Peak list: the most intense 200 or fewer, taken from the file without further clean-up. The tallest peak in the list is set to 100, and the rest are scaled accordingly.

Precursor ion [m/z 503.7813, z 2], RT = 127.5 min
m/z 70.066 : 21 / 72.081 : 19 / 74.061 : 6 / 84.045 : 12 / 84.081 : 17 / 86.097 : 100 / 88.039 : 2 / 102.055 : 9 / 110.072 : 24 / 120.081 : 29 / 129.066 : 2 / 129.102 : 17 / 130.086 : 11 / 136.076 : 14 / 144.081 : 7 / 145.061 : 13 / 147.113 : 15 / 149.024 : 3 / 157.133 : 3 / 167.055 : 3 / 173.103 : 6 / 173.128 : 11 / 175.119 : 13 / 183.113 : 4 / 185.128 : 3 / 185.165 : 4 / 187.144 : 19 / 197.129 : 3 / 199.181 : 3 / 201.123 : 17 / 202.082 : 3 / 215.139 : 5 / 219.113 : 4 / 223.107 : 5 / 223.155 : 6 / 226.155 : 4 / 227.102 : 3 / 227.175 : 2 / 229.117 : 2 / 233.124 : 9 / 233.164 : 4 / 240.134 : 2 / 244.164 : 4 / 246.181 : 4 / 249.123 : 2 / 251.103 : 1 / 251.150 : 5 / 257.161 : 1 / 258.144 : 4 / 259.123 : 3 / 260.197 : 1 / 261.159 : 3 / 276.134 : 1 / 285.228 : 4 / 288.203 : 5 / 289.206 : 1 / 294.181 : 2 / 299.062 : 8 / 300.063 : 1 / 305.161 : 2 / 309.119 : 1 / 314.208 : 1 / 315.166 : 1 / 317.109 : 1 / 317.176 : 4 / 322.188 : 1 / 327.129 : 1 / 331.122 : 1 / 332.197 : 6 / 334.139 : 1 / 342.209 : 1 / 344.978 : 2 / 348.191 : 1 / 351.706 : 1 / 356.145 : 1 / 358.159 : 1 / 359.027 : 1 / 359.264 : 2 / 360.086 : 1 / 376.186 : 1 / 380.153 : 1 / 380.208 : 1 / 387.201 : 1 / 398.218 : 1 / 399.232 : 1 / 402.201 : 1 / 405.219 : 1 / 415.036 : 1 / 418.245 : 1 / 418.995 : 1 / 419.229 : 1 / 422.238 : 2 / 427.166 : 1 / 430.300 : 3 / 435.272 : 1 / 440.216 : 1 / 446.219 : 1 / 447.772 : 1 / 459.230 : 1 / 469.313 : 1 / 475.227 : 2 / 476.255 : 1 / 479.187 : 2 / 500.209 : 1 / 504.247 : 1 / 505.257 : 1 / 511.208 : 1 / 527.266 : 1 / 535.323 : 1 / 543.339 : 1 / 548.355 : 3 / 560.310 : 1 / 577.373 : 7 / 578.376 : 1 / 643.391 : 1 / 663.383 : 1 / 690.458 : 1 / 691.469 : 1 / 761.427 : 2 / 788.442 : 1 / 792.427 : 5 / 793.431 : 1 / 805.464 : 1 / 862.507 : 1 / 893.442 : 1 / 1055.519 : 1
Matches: {"SGGDLFALVK": 0.99}
PTMs: none; Theoretical neutral mass: 1005.5495 Da; Share of listed intensity explained: 43%
Assignments: 72.081 (immonium V), 84.081 (immonium K-NH3), 86.097 (immonium L/I), 88.039 (immonium D), 120.081 (immonium F), 129.102 (y1-H2O), 130.086 (y1-NH3), 145.061 (b2), 147.113 (y1), 202.082 (b3), 246.181 (y2), 317.109 (b4), 332.197 (internal LFA), 359.264 (y3), 376.186 (internal DLF), 430.300 (y4), 577.373 (y5), 578.376 (y5 isotope), 690.458 (y6), 862.507 (y8)

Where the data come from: Sample source (organism): Schistosoma mansoni. Experimental condition: material: male head; time: adult, 45 days after mouse infection; sex: male. Protease for the digest: trypsin.